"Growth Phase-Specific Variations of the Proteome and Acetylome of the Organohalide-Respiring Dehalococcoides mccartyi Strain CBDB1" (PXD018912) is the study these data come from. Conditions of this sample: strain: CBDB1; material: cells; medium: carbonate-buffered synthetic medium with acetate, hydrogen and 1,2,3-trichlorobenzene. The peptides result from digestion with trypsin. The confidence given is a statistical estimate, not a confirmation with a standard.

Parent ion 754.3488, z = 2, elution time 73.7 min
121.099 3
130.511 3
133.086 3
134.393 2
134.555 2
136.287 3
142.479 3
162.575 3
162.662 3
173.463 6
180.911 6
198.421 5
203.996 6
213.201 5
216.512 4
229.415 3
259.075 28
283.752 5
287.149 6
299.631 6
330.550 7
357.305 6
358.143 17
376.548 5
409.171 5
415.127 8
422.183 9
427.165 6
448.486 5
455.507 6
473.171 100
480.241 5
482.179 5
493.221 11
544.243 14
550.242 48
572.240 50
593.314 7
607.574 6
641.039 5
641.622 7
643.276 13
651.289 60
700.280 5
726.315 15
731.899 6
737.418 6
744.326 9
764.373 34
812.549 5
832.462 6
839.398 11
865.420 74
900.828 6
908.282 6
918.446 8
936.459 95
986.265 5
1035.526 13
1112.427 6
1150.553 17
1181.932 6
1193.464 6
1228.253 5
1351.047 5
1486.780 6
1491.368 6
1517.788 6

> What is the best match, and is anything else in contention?
[-17.0265]-QM[+15.9949]VDVATLTGAC[+57.0215]SR
Confidence in the match: 99%

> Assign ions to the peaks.
422.183 y3 | 493.221 y4 | 550.242 y5 | 651.289 y6 | 764.373 y7 | 865.420 y8 | 936.459 y9 | 1035.526 y10 | 1150.553 y11 | 259.075 b2 | 358.143 b3 | 473.171 b4 | 572.240 b5 | 643.276 b6 | 744.326 b7 | 918.446 y9-H2O | 409.171 b4-CH4SO | 726.315 b7-H2O | 839.398 b8-H2O | 544.243 a5

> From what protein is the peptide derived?
Probable cytosol aminopeptidase (pepA, A0A916NZ26), residues 366 to 379.

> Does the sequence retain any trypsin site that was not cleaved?
None were missed.